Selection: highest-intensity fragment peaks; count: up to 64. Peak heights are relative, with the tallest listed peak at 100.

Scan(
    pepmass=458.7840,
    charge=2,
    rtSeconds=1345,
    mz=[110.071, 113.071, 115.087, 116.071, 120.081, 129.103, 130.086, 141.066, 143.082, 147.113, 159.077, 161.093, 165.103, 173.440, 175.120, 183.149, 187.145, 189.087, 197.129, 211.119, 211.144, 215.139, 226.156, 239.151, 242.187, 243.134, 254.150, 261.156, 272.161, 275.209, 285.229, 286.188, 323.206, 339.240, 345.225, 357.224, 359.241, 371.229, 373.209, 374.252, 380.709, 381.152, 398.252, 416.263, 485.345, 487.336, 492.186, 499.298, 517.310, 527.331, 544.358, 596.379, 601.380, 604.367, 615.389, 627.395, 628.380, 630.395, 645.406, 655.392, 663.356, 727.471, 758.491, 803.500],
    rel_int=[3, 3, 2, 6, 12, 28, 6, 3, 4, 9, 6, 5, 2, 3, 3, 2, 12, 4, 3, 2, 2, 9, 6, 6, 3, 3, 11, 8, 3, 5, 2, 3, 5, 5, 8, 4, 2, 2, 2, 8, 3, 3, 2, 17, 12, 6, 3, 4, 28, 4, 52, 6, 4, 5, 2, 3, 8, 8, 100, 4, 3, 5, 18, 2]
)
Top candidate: GTITGIARK
Confidence: 0.99
PTMs: none | Elemental formula: C39H73N13O12 | Monoisotopic mass: 915.5502 Da | Precursor error: +3.6 ppm | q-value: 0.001 | Measured neutral mass: 915.553 Da | Order taken from the database: G1-T2, A7-R8
Assigned peaks:
ion	m/z
y1-H2O	129.103
y1-NH3	130.086
b2-H2O	141.066
y1	147.113
b2	159.077
int TI-CO	187.145
int TI-H2O	197.129
int TI	215.139
b3-H2O	254.150
b3	272.161
y2-NH3	286.188
y6++	323.206
y3-NH3	357.224
b4	373.209
y3	374.252
int GIAR	398.252
y4	487.336
y5-NH3	527.331
y5	544.358
y6-H2O	627.395
y6-NH3	628.380
y6	645.406
y7	758.491

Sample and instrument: Sample species: Homo sapiens. Prep note: protease digestion skipped. The mass spectrometer was Orbitrap Fusion.